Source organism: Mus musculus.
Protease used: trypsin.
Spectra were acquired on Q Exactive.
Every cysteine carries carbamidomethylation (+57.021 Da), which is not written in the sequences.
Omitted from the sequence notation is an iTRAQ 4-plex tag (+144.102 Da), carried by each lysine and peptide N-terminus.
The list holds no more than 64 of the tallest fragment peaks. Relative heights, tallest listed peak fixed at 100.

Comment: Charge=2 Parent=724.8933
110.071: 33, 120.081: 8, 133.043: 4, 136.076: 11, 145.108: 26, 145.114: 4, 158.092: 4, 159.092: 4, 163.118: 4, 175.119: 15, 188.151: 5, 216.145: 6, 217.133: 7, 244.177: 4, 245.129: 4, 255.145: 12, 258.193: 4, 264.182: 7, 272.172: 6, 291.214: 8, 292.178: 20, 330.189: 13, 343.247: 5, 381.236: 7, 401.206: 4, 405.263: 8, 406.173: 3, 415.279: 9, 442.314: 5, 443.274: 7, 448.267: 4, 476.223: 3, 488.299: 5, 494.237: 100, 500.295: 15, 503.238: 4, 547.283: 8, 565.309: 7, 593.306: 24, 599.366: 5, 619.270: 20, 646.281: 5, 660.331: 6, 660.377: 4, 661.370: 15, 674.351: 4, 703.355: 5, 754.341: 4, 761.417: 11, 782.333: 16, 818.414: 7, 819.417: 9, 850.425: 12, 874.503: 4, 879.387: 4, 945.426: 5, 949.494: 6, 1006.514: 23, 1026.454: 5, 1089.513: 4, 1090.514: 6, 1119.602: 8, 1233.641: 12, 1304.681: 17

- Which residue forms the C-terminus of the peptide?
  Arginine, R.

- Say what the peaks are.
  y1 = 175.119; y2 = 272.172; y4 = 503.238; y6 = 703.355; y7 = 850.425; y8 = 949.494; y9 = 1006.514; y10 = 1119.602; y11 = 1233.641; b1 = 216.145; b2 = 330.189; b3 = 443.274; b4 = 500.295; b5 = 599.366; y1-NH3 = 158.092; y2-NH3 = 255.145; a1 = 188.151; a3 = 415.279; immonium F = 120.081; immonium C(cam) = 133.043; cleaved tag = 145.108

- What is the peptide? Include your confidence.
  - ANLGVFTVCAPR, probability 99%

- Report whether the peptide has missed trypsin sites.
  The peptide contains none.